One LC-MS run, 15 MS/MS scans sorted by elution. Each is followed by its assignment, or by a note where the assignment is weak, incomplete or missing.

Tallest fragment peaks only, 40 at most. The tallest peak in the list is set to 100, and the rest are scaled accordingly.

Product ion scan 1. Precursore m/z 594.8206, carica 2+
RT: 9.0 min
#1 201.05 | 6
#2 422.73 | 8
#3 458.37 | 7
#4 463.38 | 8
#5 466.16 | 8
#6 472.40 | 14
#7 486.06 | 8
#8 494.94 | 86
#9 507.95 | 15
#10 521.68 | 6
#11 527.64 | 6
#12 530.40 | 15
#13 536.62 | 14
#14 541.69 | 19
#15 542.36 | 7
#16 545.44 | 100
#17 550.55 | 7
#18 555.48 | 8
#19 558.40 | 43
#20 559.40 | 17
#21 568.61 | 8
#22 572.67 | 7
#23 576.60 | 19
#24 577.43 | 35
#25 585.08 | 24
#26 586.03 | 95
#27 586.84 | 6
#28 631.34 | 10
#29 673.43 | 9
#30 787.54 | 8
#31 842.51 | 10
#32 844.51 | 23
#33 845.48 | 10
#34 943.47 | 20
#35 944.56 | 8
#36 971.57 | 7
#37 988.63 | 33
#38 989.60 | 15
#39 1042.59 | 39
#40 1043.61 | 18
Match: VTGSGNN[+0.9840]GRVVK
ID confidence: high, 98%
Interpreted peaks: b2 = 201.05 | y9^2 = 466.16 | b10^2 = 472.40 | y10-H2O^2 = 486.06 | y10^2 = 494.94 | y11^2 = 545.44 | y5 = 558.40 | y5 M+1 = 559.40 | parent-H2O^2 = 586.03 | b7 = 631.34 | y6 = 673.43 | y7 = 787.54 | y8 = 844.51 | y8 M+1 = 845.48 | b10 = 943.47 | b10 M+1 = 944.56 | y10-NH3 = 971.57 | y10 = 988.63 | y10 M+1 = 989.60 | b11 = 1042.59 | b11 M+1 = 1043.61

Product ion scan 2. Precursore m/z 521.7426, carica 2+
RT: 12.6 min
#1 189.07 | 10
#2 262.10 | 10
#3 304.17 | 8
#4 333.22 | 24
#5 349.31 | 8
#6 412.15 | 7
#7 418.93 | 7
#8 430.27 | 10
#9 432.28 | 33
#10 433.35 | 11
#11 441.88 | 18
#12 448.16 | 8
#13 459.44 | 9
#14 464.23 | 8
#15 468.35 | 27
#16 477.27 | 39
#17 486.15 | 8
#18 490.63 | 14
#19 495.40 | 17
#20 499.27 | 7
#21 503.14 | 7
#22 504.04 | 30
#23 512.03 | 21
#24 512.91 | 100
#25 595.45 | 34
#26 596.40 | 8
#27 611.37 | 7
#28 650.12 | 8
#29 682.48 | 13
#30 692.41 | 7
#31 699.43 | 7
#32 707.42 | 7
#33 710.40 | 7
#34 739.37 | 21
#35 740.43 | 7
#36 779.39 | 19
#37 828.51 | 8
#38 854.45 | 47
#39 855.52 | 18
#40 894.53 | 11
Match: TSDGSYVSRA
ID confidence: high, 99%
Interpreted peaks: b2 = 189.07 | b3 = 304.17 | y3 = 333.22 | b5-H2O = 430.27 | y4 = 432.28 | y4 M+1 = 433.35 | b5 = 448.16 | b9^2 = 477.27 | parent-H2O^2 = 512.91 | y5 = 595.45 | y5 M+1 = 596.40 | b6 = 611.37 | y6 = 682.48 | b7-H2O = 692.41 | b7 = 710.40 | y7 = 739.37 | y7 M+1 = 740.43 | b8-H2O = 779.39 | y8 = 854.45 | y8 M+1 = 855.52

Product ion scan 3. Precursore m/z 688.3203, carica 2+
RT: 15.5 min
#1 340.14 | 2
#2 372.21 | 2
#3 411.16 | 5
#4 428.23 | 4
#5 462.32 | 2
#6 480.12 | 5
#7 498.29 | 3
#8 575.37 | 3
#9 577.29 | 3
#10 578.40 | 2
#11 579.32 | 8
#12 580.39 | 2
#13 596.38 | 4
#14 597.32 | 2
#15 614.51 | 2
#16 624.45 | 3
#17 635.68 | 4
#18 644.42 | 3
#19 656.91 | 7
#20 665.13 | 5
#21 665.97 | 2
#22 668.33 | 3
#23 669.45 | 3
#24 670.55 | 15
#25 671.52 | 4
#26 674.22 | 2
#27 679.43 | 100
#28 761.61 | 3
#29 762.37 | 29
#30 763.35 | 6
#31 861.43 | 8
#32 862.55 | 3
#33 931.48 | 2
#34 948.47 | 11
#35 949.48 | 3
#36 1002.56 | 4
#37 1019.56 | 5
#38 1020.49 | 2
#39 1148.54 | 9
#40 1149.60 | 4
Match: QVEASVANN[+0.9840]EADK
ID confidence: fairly high, 90%
Competing matches: QVEASVAN[+0.9840]NEADK, very low, 5%
Interpreted peaks (top candidate): b3-NH3 = 340.14 | b4-NH3 = 411.16 | b4 = 428.23 | y4 = 462.32 | b5-NH3 = 498.29 | y5 = 577.29 | b6-H2O = 596.38 | y12^2 = 624.45 | b7-NH3 = 668.33 | y6-NH3 = 674.22 | parent-H2O^2 = 679.43 | y7 = 762.37 | y7 M+1 = 763.35 | y8 = 861.43 | y8 M+1 = 862.55 | y9-NH3 = 931.48 | y9 = 948.47 | y9 M+1 = 949.48 | y10-NH3 = 1002.56 | y10 = 1019.56 | y10 M+1 = 1020.49 | y11 = 1148.54 | y11 M+1 = 1149.60

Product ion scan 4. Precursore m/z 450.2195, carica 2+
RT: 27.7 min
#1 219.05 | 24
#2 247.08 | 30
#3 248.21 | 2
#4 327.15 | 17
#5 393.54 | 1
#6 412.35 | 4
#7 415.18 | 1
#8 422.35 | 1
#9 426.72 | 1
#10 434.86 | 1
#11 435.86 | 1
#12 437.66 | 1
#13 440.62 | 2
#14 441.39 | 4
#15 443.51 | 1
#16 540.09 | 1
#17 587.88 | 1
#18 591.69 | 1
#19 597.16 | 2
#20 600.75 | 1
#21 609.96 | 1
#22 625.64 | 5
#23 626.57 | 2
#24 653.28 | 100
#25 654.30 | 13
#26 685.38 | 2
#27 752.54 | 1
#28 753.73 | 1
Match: FVPYMDK
ID confidence: fairly high, 95%
Interpreted peaks: a2 = 219.05 | b2 = 247.08 | y5^2 = 327.15 | parent-H2O^2 = 441.39 | y5 = 653.28 | y5 M+1 = 654.30

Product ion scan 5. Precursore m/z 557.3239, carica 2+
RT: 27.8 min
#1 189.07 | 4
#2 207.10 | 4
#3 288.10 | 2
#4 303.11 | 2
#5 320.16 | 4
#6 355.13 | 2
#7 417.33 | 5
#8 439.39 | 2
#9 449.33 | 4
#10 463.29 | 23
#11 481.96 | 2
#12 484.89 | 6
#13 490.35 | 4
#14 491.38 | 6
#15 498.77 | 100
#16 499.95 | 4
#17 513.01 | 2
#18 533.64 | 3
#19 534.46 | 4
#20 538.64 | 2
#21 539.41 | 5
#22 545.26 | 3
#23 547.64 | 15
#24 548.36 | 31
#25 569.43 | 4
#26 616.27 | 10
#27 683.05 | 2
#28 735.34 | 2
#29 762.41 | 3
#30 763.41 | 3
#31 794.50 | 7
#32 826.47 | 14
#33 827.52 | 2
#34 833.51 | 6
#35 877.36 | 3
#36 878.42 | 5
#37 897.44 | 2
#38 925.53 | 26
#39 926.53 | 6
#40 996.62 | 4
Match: YRPQAPIVAV
ID confidence: high, 99%
Interpreted peaks: y2 = 189.07 | y3 = 288.10 | b2-NH3 = 303.11 | b2 = 320.16 | b3 = 417.33 | b8^2 = 463.29 | b9^2 = 498.77 | b4 = 545.26 | parent-H2O^2 = 548.36 | y6 = 569.43 | b5 = 616.27 | y8 = 794.50 | b7 = 826.47 | b7 M+1 = 827.52 | b8 = 925.53 | b8 M+1 = 926.53 | b9 = 996.62

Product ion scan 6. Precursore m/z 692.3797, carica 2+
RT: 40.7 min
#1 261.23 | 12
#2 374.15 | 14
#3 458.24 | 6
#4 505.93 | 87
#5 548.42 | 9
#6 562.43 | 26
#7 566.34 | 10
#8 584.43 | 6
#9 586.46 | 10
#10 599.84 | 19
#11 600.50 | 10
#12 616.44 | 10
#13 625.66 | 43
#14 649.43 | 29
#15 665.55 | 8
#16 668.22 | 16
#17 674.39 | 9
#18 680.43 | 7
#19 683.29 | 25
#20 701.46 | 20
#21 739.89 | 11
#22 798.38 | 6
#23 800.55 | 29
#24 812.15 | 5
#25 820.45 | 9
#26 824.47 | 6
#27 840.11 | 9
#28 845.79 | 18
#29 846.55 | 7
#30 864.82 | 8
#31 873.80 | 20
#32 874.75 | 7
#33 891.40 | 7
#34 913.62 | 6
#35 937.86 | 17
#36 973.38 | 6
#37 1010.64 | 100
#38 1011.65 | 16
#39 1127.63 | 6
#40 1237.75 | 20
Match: EMLPIVDKPTIQ
ID confidence: high, 99%
Interpreted peaks: b2 = 261.23 | b3 = 374.15 | y4 = 458.24 | y9^2 = 505.93 | y10^2 = 562.43 | b5-H2O = 566.34 | b5 = 584.43 | y5 = 586.46 | b6-H2O = 665.55 | y6 = 701.46 | b7 = 798.38 | y7 = 800.55 | y8 = 913.62 | y9 = 1010.64 | y9 M+1 = 1011.65 | b11 = 1237.75

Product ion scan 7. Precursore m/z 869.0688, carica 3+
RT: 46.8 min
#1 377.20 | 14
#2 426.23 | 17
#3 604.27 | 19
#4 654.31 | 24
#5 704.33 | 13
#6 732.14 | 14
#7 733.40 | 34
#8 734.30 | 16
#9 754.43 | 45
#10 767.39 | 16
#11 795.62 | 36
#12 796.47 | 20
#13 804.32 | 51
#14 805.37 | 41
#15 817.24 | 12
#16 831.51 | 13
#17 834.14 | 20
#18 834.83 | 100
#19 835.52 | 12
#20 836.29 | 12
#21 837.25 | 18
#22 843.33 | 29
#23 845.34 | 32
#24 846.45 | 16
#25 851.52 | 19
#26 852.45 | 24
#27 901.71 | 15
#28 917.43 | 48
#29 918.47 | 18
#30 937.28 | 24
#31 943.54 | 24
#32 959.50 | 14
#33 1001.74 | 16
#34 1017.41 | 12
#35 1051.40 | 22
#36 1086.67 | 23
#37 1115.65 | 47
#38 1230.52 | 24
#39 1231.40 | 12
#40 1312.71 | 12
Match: WFVKPNDEVDEDDVLAEVQN[+0.9840]DK
ID confidence: low, 55%
Competing matches: WFVKPNDEVDEDDVLAEVQ[+0.9840]NDK, very low, 30%
Interpreted peaks (top candidate): y3 = 377.20 | y5 = 604.27 | y6 = 733.40 | y6 M+1 = 734.30 | b6-H2O = 754.43 | y14^2 or b13^2 = 795.62 | y7 = 804.32 | b14^2 = 845.34 | b15^2 = 901.71 | y8 = 917.43 | y8 M+1 = 918.47 | b16^2 = 937.28 | b17^2 = 1001.74 | b18^2 = 1051.40 | b10 = 1230.52 | b10 M+1 = 1231.40

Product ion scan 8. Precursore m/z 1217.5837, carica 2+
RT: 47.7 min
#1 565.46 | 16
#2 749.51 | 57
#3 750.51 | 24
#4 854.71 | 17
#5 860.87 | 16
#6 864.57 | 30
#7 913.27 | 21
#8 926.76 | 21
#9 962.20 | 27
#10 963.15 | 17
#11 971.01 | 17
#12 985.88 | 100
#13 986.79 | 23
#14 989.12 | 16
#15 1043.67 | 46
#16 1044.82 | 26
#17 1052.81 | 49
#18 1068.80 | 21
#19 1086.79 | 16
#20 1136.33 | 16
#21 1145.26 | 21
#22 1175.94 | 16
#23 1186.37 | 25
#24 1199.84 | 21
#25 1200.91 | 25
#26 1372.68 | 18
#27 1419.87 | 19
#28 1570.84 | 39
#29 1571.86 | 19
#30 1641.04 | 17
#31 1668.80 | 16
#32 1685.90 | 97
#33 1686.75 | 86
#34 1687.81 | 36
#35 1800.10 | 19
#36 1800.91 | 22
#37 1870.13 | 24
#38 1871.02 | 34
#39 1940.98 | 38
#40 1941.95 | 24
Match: WYDNESGYSNRVVDLAAYIAK
ID confidence: fairly high, 90%
Interpreted peaks: y5 = 565.46 | y7 = 749.51 | y7 M+1 = 750.51 | y8 = 864.57 | b17^2 = 971.01 | y18^2 = 985.88 | b18^2 = 1052.81 | y11-H2O = 1200.91 | b11 = 1372.68 | y13 = 1419.87 | b13 = 1570.84 | b13 M+1 = 1571.86 | b14-NH3 = 1668.80 | b14 = 1685.90 | b14 M+1 = 1686.75 | b17 = 1940.98 | b17 M+1 = 1941.95

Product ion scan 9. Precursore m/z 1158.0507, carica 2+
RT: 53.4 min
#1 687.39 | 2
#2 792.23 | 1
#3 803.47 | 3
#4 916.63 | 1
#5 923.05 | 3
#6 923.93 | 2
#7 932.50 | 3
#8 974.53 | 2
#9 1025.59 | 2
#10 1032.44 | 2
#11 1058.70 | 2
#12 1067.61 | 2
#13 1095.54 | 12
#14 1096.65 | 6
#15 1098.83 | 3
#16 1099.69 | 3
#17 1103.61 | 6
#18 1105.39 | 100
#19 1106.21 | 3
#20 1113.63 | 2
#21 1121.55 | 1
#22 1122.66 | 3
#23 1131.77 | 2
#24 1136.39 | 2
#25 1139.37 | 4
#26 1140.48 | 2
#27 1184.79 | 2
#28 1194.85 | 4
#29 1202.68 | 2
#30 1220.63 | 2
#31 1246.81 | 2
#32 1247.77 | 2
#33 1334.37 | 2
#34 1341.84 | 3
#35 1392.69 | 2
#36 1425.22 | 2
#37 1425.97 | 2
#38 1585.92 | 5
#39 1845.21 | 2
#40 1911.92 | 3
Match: AIDESTIDEFVYENE[+57.0215]GVSLK
ID confidence: very low, 25%
Competing matches: AIDESTIDEFVYENEGVSLK[+57.0215], very low, 5%
Interpreted peaks (top candidate): y7 = 803.47 | y8 = 932.50 | y9 = 1095.54 | y9 M+1 = 1096.65 | b10-H2O = 1103.61 | y19-H2O^2 = 1113.63 | b10 = 1121.55 | y19^2 = 1122.66 | y10 = 1194.85 | b11-H2O = 1202.68 | b11 = 1220.63 | y11 = 1341.84 | y13 = 1585.92

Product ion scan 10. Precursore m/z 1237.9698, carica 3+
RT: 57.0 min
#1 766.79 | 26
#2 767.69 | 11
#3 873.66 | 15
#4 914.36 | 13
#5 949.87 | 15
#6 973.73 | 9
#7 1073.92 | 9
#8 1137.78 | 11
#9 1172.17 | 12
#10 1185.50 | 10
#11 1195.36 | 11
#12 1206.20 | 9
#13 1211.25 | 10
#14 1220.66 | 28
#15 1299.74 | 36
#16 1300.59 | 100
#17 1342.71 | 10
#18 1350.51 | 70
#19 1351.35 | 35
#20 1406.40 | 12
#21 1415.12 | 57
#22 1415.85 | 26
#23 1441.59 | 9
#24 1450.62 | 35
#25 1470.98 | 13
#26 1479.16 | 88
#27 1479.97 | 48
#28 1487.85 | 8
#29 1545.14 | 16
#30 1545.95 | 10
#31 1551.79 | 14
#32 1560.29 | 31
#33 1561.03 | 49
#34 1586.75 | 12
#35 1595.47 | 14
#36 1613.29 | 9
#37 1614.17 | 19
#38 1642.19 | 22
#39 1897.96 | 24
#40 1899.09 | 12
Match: VTVEYYGAQTPLNQLSSIN[+0.9840]VPEARMLVITPYDK isolated at M+1
ID confidence: very low, 25%
Competing matches: VTVEYYGAQTPLN[+0.9840]Q[+0.9840]LSSINVPEARMLVITPYDK, very low, 15%; VTVEYYGAQTPLN[+0.9840]QLSSIN[+0.9840]VPEARMLVITPYDK, very low, 15%; VTVEYYGAQ[+0.9840]TPLNQLSSINVPEARMLVITPYDK isolated at M+1, very low, 10%
Interpreted peaks (top candidate): y19^2 = 1073.92 | y21^2 = 1195.36 | y23^2 = 1300.59 | y24^2 = 1350.51 | y25^2 = 1415.12 | y26^2 = 1450.62 | y27^2 = 1479.16 | b28^2 = 1545.14 | y28^2 = 1560.29 | b29^2 = 1595.47 | y29^2 = 1642.19

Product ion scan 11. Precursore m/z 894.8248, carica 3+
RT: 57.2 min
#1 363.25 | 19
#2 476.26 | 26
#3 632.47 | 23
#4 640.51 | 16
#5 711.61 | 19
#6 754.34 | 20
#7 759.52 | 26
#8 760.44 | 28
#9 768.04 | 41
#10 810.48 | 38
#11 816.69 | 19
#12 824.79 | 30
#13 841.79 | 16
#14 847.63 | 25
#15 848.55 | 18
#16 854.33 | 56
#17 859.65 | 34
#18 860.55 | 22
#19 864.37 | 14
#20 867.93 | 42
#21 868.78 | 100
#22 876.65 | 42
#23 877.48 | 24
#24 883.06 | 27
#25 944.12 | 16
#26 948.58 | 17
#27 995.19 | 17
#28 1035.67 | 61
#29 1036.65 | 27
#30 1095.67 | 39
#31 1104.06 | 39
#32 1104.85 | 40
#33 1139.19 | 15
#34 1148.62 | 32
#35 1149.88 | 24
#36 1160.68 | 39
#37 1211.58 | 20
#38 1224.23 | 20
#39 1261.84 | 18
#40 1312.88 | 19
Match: SNEVPRVLN[+0.9840]GLGIAIISTSQGVLTDK
ID confidence: very low, 30%
Competing matches: SN[+0.9840]EVPRVLNGLGIAIISTSQGVLTDK, very low, 5%
Interpreted peaks (top candidate): y3 = 363.25 | y4 = 476.26 | y6 = 632.47 | b14^2 = 711.61 | y7 = 760.44 | b15^2 = 768.04 | b16^2 = 824.79 | y8 = 847.63 | b17^2 = 867.93 | y9 = 948.58 | y10 = 1035.67 | y10 M+1 = 1036.65 | b22^2 = 1104.06 | y11 = 1148.62 | b23^2 = 1160.68 | b24^2 = 1211.58 | y12 = 1261.84

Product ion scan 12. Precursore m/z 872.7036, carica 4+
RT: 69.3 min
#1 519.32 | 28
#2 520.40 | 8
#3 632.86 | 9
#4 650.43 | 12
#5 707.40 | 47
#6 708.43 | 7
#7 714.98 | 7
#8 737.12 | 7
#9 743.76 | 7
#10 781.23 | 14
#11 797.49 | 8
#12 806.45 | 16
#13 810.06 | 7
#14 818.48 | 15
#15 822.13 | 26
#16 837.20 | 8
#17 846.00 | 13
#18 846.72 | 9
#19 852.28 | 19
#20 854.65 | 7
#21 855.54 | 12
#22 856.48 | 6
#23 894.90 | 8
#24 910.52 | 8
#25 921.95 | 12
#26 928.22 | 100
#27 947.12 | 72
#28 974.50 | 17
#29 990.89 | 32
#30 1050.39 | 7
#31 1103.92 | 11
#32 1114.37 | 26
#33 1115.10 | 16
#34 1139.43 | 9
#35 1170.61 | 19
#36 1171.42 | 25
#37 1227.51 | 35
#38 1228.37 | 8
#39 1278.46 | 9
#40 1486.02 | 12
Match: [+26.0157]-VRGMDIVIVTTANTDEEARELLTQVGMPFQK
ID confidence: very low, 25%
Interpreted peaks: y4 = 519.32 | y4 M+1 = 520.40 | y5 = 650.43 | y6 = 707.40 | y6 M+1 = 708.43 | b7 = 797.49 | y7 = 806.45 | b22^3 = 818.48 | b23^3 = 852.28 | b24^3 = 894.90 | b8 = 910.52 | b25^3 = 928.22 | b26^3 = 947.12 | b27^3 = 990.89 | y19^2 = 1103.92 | b20^2 = 1114.37 | y20^2 = 1139.43 | b21^2 = 1170.61 | b22^2 = 1227.51

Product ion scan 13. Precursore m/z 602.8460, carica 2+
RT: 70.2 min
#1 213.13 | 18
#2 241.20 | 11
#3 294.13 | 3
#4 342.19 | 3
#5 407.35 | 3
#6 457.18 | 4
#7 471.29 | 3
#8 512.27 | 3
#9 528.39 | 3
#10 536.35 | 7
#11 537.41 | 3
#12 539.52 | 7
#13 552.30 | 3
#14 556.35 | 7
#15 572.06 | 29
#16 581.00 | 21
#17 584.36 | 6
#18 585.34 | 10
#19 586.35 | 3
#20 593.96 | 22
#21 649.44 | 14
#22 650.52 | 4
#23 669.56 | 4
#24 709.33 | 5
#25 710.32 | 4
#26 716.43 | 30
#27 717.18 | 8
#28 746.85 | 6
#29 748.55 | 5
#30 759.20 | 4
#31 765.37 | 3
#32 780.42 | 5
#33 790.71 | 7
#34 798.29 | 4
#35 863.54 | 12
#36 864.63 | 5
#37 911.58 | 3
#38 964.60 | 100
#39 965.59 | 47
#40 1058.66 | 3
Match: [+26.0157]-TITDVIELFK
ID confidence: medium, 65%
Interpreted peaks: a2 = 213.13 | b2 = 241.20 | y2 = 294.13 | b3 = 342.19 | y3 = 407.35 | b4 = 457.18 | a5 = 528.39 | y4 = 536.35 | y4 M+1 = 537.41 | y9^2 = 539.52 | b5 = 556.35 | parent-H2O^2 = 593.96 | y5 = 649.44 | y5 M+1 = 650.52 | b6 = 669.56 | y6 = 748.55 | b7-H2O = 780.42 | y7 = 863.54 | y7 M+1 = 864.63 | b8 = 911.58 | y8 = 964.60 | y8 M+1 = 965.59 | b9 = 1058.66

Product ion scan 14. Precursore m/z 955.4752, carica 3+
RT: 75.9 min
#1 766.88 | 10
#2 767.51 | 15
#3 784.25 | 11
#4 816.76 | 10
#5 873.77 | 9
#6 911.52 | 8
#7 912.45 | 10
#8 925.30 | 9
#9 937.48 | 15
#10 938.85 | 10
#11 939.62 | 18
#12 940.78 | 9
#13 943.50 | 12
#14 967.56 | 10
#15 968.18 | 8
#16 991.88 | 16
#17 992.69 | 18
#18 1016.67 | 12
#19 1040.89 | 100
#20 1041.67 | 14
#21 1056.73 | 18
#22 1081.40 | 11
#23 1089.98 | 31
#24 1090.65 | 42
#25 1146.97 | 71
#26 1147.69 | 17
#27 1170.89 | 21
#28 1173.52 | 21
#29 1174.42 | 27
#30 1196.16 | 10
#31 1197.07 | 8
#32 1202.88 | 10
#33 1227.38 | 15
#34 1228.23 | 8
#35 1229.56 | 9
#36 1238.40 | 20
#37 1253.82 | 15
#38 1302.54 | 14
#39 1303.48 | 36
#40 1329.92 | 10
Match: NDENVLVFGEDVGVN[+0.9840]GGVFRATEGLQK
ID confidence: low, 50%
Competing matches: NDENVLVFGEDVGVNGGVFRATEGLQ[+0.9840]K, very low, 15%
Interpreted peaks (top candidate): y15^2 = 767.51 | b7 = 784.25 | y18^2 = 938.85 | y19^2 = 967.56 | y20^2 = 1040.89 | y21^2 = 1090.65 | y22^2 = 1146.97 | y24^2 = 1253.82

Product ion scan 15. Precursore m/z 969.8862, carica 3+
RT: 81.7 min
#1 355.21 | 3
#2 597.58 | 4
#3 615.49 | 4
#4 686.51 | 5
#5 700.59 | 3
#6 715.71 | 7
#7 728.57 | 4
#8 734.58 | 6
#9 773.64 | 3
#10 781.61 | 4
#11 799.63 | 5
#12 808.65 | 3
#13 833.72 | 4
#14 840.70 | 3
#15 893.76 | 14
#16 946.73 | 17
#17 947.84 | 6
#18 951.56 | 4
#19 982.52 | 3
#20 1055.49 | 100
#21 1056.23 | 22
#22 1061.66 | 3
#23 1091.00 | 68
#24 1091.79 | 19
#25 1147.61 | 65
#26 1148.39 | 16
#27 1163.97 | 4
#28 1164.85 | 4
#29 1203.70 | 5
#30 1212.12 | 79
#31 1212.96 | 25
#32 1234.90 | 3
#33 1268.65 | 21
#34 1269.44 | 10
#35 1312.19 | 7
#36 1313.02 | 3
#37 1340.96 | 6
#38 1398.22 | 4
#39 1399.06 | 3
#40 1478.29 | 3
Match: not identified

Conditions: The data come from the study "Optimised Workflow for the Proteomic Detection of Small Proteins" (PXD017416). Sample source (organism): Bacillus subtilis subsp. subtilis str. 168. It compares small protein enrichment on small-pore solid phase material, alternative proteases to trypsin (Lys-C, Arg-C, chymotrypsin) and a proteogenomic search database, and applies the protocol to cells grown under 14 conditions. Sample conditions: strain: 168 trp+; material: cells (intracellular proteins); extract: Lys-C digest; method: LTQ Orbitrap Elite, CID. Protein cleavage by trypsin. Dissociation method: CID. MS2 resolution: low (0.5 m/z tolerance).